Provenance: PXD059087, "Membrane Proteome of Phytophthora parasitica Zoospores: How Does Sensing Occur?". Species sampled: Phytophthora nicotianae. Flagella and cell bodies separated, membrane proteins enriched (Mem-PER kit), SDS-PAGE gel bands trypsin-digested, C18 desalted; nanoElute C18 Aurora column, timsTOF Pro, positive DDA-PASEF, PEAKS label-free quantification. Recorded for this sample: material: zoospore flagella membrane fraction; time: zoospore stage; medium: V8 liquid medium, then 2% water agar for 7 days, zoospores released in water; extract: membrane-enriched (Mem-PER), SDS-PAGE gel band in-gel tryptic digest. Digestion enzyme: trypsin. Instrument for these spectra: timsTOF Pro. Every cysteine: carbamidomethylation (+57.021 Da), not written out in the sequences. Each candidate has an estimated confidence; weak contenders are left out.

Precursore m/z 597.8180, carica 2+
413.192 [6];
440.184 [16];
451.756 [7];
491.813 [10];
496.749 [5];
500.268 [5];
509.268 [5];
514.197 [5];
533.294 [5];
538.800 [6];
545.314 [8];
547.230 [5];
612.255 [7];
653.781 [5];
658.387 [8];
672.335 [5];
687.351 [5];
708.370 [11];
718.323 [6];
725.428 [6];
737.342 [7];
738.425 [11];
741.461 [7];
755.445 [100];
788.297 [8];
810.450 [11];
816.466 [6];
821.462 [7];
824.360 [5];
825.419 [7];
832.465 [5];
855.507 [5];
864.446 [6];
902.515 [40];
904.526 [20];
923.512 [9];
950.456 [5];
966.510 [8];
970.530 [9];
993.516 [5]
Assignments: b3 (440.184), y7²⁺ (451.756), y4 (545.314), y5 (658.387), y6-NH3 (738.425), y6 (755.445), y7 (902.515)
Interpretation: YEFPIELQR, probability 0.95
Modifications: none | Theoretical neutral mass: 1193.6081 Da | Precursor error: +11.2 ppm | Intensity explained: 46% | Cleavages seen: 4 of 8 | Residues the ladder does not order: Y1-E2, E6-R9